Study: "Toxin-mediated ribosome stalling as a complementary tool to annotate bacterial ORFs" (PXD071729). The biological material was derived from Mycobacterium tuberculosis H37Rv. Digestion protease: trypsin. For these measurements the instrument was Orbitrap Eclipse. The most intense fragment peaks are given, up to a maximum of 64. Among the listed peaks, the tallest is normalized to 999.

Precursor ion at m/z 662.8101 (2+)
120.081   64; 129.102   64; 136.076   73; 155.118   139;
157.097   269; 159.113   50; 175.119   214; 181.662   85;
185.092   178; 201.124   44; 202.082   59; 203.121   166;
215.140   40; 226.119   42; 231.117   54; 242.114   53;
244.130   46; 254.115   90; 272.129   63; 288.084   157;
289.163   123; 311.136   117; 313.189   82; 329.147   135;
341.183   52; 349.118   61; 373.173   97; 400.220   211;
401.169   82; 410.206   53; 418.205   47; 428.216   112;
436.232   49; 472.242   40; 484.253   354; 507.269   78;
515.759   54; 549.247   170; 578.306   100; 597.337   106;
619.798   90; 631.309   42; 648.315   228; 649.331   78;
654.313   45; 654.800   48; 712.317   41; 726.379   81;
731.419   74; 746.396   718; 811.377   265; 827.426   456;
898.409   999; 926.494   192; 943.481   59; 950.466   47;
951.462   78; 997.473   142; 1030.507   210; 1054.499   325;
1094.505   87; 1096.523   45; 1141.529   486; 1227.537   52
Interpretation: VMSGGM(ox)PAAAFGGR (very strong, 99%)
Chemical formula: C55H89N17O17S2 | Precursor mass error: -0.6 ppm | Matched intensity: 21% | Backbone bonds with an ion: 7 of 13 | Protein match: Glutamate-1-semialdehyde 2,1-aminomutase (hemL, P9WMN9) | Organism: Mycobacterium tuberculosis | Order not shown by the fragments: V1-M2, S3-M6, P7-A8
Annotation:
175.12 → y1+
289.16 → y3+
436.23 → y4+
507.27 → y5+
578.31 → y6+
746.40 → y8+
1094.51 → y12+
231.12 → b2+
943.48 → y11-CH4SO+
1030.51 → y12-CH4SO+
203.12 → a2+
120.08 → F immonium
Another precursor seems to contribute: SPSGVSYVMENR (2+, m/z 663.31): b2+ 185.09, b4+ 329.15, y3+ 418.21, b5+ 428.22, y4+ 549.25, y5+ 648.32, y6+ 811.38, y7+ 898.41, y8+ 997.47, y9+ 1054.50, y10+ 1141.53